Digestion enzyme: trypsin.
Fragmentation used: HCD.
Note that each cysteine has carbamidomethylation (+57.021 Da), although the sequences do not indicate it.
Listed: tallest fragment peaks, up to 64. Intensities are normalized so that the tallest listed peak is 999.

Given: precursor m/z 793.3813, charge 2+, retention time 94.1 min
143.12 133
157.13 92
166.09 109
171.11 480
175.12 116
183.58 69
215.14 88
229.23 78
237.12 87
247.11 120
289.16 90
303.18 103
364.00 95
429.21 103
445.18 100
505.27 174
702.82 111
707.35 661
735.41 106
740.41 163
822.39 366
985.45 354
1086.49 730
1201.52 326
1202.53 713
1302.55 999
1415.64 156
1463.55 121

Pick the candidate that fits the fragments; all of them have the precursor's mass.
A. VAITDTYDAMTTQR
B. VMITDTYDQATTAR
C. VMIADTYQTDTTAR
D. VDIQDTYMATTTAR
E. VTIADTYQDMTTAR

Answer: A

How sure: secure, 99%
Annotated peaks: 143.12 (a2), 171.11 (b2), 175.12 (y1), 215.14 (int. IT), 303.18 (y2), 505.27 (y4), 707.35 (y6), 822.39 (y7), 985.45 (y8), 1086.49 (y9), 1201.52 (y10), 1302.55 (y11), 1415.64 (y12)